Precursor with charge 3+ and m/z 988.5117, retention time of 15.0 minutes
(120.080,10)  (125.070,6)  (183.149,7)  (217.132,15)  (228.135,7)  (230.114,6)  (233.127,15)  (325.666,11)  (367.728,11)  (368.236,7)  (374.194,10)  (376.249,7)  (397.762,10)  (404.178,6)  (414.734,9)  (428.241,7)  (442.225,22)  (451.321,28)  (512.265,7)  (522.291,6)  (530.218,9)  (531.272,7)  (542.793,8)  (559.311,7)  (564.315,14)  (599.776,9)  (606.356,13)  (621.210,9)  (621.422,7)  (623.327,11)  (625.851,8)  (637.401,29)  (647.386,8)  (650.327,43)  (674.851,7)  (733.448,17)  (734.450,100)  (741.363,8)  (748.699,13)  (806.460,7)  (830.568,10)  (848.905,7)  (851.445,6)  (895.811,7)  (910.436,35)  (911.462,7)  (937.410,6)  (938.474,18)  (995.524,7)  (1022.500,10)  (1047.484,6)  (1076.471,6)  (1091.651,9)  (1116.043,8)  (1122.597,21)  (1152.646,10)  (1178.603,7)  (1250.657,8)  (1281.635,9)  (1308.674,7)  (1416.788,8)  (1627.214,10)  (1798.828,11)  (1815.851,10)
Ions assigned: 451.321 y1 | 637.401 y2 | 734.450 y3 | 367.728 y3^2+ | 1091.651 y6 | 376.249 b1 | 650.327 b3 | 910.436 b5 | 1122.597 b7 | 1250.657 b8 | 120.080 imm(F)
Sequence: [+304.2071]-ANC[+57.0215]PYIVQFGSTDDPFLPWK[+304.2071]
Match probability: 90%
Modified residues: a TMTpro tag on the N-terminus, carbamidomethylation on C3 and a TMTpro tag on K20
Calculated mass: 2962.5184 Da
Intensity explained: 38%
Protein match: Serine hydrolase RBBP9 (RBBP9, O75884)
Position in protein: 125-144
Neutral mass: 2962.513 Da
Order not fixed by the main ion series: N2-C3, P4-Y5, I6-V7, F9-D14, P15-L17

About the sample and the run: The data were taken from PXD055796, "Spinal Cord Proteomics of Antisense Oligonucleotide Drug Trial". This one is from Homo sapiens. Digestion enzyme: trypsin. Peptides were fragmented with HCD and the spectra were recorded on Orbitrap Astral.